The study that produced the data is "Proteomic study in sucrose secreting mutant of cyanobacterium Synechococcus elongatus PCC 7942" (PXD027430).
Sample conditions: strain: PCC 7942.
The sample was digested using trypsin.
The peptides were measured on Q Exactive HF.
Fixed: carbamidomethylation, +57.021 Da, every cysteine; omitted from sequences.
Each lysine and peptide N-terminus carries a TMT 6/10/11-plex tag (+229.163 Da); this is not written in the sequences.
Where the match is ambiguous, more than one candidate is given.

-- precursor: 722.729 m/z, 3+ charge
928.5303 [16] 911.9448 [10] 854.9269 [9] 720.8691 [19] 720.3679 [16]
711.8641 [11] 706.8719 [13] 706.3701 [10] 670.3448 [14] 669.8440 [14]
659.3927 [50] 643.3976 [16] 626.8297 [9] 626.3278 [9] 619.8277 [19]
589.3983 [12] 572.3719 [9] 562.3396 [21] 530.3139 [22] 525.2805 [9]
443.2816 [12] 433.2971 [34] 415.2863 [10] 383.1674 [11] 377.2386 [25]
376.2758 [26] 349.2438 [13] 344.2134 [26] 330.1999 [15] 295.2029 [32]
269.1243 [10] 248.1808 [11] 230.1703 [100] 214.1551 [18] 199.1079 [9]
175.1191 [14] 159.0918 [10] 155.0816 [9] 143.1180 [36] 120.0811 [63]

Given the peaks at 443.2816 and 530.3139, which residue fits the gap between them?
Gap: 87.0323 | Match: serine (S) | Residue mass: 87.0320

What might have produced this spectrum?
NVSILGDFNSWDGRK (0.95)

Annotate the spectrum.
F immonium 120.0811
W immonium 159.0918
intact tag 230.1703
y3^2+ 295.2029
b1 344.2134
y1 376.2758
a2 415.2863
b2 443.2816
b3 530.3139
y3-NH3 572.3719
y3 589.3983
y8^2+ 619.8277
b4 643.3976
b7 928.5303

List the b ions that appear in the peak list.
b1, b2, b3, b4 and b7.

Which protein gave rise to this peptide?
1,4-alpha-glucan branching enzyme GlgB (glgB, P16954), residues 159 to 173.

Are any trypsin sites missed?
The enzyme failed to cut after R14, giving a count of 1.